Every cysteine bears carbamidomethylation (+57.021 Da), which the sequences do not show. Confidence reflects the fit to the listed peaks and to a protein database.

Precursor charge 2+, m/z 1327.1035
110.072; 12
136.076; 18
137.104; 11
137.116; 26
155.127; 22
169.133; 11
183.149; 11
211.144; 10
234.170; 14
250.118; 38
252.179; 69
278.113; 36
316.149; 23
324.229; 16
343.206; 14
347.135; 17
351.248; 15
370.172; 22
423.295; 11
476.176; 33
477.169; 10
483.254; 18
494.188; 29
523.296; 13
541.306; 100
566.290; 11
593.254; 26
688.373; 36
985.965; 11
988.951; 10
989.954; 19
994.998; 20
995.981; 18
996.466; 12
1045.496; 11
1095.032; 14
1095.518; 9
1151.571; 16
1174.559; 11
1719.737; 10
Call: NYSEVIEVDESDVEEDIFPTTSK(+8.01) (confidence 90%)
Modifications: a heavy SILAC label on K23
Formula: C108[13C]6H173N23[15N]2O47
Error: -5.0 ppm
Backbone bonds with an ion: 8 of 22
Neutral mass: 2652.192 Da
Peaks accounted for: y1 155.127, y3 343.206, y5 541.306, y6 688.373, y10 1174.559, b2 278.113, b4 494.188, b5 593.254, y1-H2O 137.116, y5-H2O 523.296, b3-H2O 347.135, b4-H2O 476.176, a2 250.118, int. SEV 316.149, immonium Y 136.076

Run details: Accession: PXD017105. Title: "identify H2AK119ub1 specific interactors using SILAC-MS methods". Sample origin: Homo sapiens. Experimental condition: strain: HEK293T; material: nuclear extract pull-down; extract: mononucleosome pull-down, in-gel digest; bait: H2AK119ub1 mononucleosome and unmodified H2A mononucleosome mixed. Proteins were proteolysed with trypsin. The mass spectrometer used was Q Exactive, with HCD as the fragmentation method.